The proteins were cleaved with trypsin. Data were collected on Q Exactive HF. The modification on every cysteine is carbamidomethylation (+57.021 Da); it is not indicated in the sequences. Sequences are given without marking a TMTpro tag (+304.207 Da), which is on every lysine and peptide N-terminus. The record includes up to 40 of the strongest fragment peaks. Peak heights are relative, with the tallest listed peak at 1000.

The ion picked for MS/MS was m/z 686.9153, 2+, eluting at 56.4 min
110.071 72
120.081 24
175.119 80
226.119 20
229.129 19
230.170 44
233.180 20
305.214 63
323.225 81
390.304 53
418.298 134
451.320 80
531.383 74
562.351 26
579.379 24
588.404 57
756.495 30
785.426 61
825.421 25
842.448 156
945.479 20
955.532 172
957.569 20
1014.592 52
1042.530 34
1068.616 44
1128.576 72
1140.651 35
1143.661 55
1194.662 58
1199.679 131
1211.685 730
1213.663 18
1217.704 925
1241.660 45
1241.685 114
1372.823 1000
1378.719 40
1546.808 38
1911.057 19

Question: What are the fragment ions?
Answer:
y1 +R 175.119
y8 785.426
y9 +G 842.448
y10 +L 955.532
b1 +L 418.298
b2 +L 531.383
b3 +G 588.404
b5 +PA 756.495
b7 +NS 957.569
b8 +G 1014.592
y2-17 229.129
y9-17 825.421
a1 390.304
precursor 1372.823
tag ion 305.214

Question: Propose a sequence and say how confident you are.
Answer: LLGPANSGIAR
Match confidence: confident